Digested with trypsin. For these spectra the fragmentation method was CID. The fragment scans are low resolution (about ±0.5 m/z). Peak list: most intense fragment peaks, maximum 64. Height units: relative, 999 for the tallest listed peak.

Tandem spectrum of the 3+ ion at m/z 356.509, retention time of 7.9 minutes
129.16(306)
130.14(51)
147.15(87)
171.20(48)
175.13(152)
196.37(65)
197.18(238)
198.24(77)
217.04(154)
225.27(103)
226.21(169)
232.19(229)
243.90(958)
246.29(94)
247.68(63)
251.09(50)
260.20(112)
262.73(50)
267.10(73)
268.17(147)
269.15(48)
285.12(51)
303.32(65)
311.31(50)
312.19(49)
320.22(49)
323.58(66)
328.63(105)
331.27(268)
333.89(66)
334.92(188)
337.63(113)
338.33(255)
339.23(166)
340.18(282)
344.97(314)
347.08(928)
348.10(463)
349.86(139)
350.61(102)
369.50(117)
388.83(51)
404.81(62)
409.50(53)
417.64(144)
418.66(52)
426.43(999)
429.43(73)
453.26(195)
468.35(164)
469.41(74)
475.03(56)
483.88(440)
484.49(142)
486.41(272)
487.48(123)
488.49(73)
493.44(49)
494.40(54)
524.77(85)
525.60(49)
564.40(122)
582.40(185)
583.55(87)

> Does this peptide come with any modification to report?
Modifications to report: none.

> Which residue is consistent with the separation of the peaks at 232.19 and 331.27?
Spacing 99.08 -> valine (V), residue mass 99.07.

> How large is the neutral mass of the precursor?
1066.505 Da, where the mass equals 3 times (m/z − 1.00728).

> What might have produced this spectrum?
1. TDNDKYVGR | 99%

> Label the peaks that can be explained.
426.43 y7 2+, 483.88 y8 2+, 331.27 y3, 232.19 y2, 217.04 b2, 175.13 y1, 369.50 y6 2+ or b6 2+, 350.61 prec-H2O 3+, 247.68 y4 2+, 494.40 y4

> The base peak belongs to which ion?
The m/z 426.43 peak is y7 2+, meaning the last 7 residues (NDKYVGR), charge 2+.